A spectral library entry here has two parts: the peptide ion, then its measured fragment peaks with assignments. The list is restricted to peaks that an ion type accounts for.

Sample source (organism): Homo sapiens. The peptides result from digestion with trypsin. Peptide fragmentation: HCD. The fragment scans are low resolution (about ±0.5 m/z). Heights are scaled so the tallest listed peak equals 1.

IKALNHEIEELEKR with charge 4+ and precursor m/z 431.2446
157.08  0.61 = b3 2+ or y1-H2O
175.20  0.48 = y1
303.24  0.66 = y2
395.04  0.36 = y9 3+ or b7-H2O 2+
460.35  0.84 = b8 2+
494.39  0.60 = y12 3+
537.31  0.57 = y13 3+
545.40  0.43 = y4
660.50  1.00 = b6-NH3
661.43  0.39 = b6-NH3 13C
674.42  0.50 = y5
741.08  0.41 = y12 2+
803.49  0.65 = y6
804.47  0.38 = y6 13C
916.55  0.40 = y7
ID confidence: 0.99